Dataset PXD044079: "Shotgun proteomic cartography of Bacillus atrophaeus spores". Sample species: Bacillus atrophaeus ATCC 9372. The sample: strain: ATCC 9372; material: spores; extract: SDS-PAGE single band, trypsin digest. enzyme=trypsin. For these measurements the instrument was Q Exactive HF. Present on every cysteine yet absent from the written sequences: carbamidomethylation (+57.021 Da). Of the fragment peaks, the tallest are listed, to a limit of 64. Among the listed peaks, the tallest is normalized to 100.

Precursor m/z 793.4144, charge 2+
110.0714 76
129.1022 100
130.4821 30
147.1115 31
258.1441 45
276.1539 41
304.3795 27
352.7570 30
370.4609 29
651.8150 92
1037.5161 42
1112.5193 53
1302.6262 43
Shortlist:
* AVIHQDVYDAVVEK | probable
Elemental formula: C71H112N18O23 | Calculated monoisotopic mass: 1584.8148 Da | Precursor error: -0.3 ppm | Share of listed intensity explained: 82% | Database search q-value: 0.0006 | Protein match: 1-pyrroline-5-carboxylate dehydrogenase (rocA, A0ABM5LUC8) | Residues: 326-339 | Organism: Bacillus atrophaeus | Residues the ladder does not order: A1-I3, H4-Q5, D6-A10
Matched peaks: 110.0714 [imm(H)], 129.1022 [y1-H2O], 147.1115 [y1], 258.1441 [y2-H2O], 276.1539 [y2], 651.8150 [y11++], 1037.5161 [y9], 1112.5193 [b10], 1302.6262 [y11]